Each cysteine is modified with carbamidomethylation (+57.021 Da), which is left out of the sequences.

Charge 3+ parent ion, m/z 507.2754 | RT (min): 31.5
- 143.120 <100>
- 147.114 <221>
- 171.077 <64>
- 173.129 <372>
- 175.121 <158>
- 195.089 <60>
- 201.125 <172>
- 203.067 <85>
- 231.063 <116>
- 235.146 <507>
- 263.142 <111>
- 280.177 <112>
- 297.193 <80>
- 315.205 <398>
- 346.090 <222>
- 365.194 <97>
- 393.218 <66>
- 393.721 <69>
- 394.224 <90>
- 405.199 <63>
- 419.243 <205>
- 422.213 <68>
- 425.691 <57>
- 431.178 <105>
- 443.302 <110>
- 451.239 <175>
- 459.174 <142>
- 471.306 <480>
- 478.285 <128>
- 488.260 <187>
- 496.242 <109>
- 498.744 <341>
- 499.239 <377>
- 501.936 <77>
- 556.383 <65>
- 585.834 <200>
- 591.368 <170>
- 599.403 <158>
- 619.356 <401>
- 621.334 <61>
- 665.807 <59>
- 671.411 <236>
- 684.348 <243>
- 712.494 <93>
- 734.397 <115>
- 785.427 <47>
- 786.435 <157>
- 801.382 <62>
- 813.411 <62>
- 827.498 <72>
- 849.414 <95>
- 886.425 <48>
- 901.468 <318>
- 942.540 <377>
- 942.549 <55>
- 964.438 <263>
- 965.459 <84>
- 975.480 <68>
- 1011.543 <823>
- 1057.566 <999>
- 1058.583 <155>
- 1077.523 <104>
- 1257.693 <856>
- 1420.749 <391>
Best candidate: VYSLN(deam)DDLKPAKR - firm
Modifications: deamidation on N5
Chemical formula: C67H110N18O22
Monoisotopic mass: 1518.8042 Da
Matched intensity: 39%
Backbone bonds with an ion: 10 of 12
Protein's organism: Homo sapiens
Precursor neutral mass: 1518.804 Da
Order not shown by the fragments: P10-K12
Peak assignments:
- 143.120 <100> = none
- 147.114 <221> = none
- 171.077 <64> = none
- 173.129 <372> = none
- 175.121 <158> = y1
- 195.089 <60> = none
- 201.125 <172> = none
- 203.067 <85> = none
- 231.063 <116> = none
- 235.146 <507> = a2
- 263.142 <111> = b2
- 280.177 <112> = none
- 297.193 <80> = KPA internal
- 315.205 <398> = none
- 346.090 <222> = N(deam)DD internal
- 365.194 <97> = none
- 393.218 <66> = none
- 393.721 <69> = none
- 394.224 <90> = none
- 405.199 <63> = none
- 419.243 <205> = none
- 422.213 <68> = none
- 425.691 <57> = none
- 431.178 <105> = SLN(deam)D internal
- 443.302 <110> = none
- 451.239 <175> = none
- 459.174 <142> = LN(deam)DD internal
- 471.306 <480> = y4
- 478.285 <128> = none
- 488.260 <187> = none
- 496.242 <109> = none
- 498.744 <341> = none
- 499.239 <377> = none
- 501.936 <77> = none
- 556.383 <65> = none
- 585.834 <200> = y10 2+
- 591.368 <170> = none
- 599.403 <158> = y5
- 619.356 <401> = none
- 621.334 <61> = none
- 665.807 <59> = none
- 671.411 <236> = none
- 684.348 <243> = none
- 712.494 <93> = y6
- 734.397 <115> = none
- 785.427 <47> = none
- 786.435 <157> = none
- 801.382 <62> = none
- 813.411 <62> = none
- 827.498 <72> = y7
- 849.414 <95> = none
- 886.425 <48> = none
- 901.468 <318> = none
- 942.540 <377> = y8
- 942.549 <55> = none
- 964.438 <263> = none
- 965.459 <84> = none
- 975.480 <68> = none
- 1011.543 <823> = none
- 1057.566 <999> = y9
- 1058.583 <155> = none
- 1077.523 <104> = none
- 1257.693 <856> = y11
- 1420.749 <391> = y12

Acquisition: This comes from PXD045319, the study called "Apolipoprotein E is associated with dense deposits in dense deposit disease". The sample under study is from Homo sapiens. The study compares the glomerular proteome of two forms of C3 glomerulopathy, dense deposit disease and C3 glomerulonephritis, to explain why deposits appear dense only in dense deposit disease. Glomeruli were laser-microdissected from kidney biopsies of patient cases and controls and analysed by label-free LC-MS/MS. The sample was digested using trypsin.